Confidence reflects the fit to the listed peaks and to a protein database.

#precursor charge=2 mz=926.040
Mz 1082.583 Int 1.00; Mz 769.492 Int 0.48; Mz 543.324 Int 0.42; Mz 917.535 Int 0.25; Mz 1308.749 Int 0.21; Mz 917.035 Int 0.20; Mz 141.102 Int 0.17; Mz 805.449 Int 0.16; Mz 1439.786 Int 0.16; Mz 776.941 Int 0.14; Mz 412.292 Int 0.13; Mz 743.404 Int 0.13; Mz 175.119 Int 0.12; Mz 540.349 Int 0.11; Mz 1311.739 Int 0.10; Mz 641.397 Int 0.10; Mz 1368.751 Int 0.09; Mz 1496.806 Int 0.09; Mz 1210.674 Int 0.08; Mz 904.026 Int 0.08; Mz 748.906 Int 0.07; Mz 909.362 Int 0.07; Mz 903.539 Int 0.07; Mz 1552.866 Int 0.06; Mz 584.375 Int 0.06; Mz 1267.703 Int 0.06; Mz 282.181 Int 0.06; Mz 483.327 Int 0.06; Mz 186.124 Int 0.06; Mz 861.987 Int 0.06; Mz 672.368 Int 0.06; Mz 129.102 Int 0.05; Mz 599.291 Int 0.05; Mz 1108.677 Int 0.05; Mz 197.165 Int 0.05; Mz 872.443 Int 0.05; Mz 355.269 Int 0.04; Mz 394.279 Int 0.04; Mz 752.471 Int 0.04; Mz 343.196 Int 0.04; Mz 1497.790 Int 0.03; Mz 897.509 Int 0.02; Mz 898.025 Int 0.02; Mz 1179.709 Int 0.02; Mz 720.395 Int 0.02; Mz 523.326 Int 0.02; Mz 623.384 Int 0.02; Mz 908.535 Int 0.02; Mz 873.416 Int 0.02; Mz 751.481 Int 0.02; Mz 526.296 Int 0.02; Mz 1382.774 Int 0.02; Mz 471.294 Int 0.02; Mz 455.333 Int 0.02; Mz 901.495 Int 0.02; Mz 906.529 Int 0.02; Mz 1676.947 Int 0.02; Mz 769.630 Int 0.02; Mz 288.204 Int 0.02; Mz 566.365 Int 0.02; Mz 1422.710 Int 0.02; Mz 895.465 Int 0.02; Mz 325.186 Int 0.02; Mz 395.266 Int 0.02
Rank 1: [Carbamidomethyl]-KLIGATKPLEAEPGTIR, 45%; or K[Carbamidomethyl]LIGATKPLEAEPGTIR, 5%; or KLIGATK[Carbamidomethyl]PLEAEPGTIR, 5%
Positional isomers that this scan does not fully resolve.
Fragment ions, assuming the first:
175.119 y1+
288.204 y2+
543.324 y5+
672.368 y6+
743.404 y7+
872.443 y8+
1082.583 y10+
1210.674 y11+
1311.739 y12+
1382.774 y13+
1439.786 y14+
720.395 y14++
1552.866 y15+
776.941 y15++
186.124 b1+
412.292 b3+
540.349 b5+
641.397 b6+
769.492 b7+
1108.677 b10+
1179.709 b11+
1308.749 b12+
1676.947 b16+
526.296 y5-NH3+
282.181 b2-NH3+
394.279 b3-H2O+
395.266 b3-NH3+
523.326 b5-NH3+
623.384 b6-H2O+
751.481 b7-H2O+
752.471 b7-NH3+
917.035 prec-H2O++
343.196 internal IGAT
917.535 prec-H2O++ iso1

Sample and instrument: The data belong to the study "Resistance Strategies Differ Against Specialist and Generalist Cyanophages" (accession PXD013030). Recorded for this sample: organism: Synechococcus; treatment: cyanophage infection. Proteins were proteolysed with trypsin. Fragmentation by HCD; spectra measured on Q Exactive.